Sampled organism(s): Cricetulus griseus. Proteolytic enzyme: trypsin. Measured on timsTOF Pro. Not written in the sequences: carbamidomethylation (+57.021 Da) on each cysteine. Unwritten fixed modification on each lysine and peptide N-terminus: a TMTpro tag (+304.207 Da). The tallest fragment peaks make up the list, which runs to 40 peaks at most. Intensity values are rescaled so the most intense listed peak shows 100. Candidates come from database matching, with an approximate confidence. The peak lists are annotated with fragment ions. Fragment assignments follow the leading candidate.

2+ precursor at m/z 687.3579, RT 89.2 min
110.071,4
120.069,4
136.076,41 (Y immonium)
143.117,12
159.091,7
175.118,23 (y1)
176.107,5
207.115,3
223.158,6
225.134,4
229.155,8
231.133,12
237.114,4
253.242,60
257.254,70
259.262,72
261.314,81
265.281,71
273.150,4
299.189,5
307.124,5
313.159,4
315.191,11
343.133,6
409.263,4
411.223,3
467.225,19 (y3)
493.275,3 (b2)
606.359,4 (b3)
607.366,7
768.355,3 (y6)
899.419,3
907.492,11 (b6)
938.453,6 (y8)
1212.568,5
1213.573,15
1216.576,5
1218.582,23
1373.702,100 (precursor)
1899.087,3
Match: MGIVSDYER
Conf.: 0.99
Modified residues: only the fixed ones | Chemical formula: C53[13C]7H97N13[15N]2O19S | Calculated monoisotopic mass: 1372.6981 Da | Mass error: +2.3 ppm | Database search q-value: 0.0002 | Neutral mass: 1372.701 Da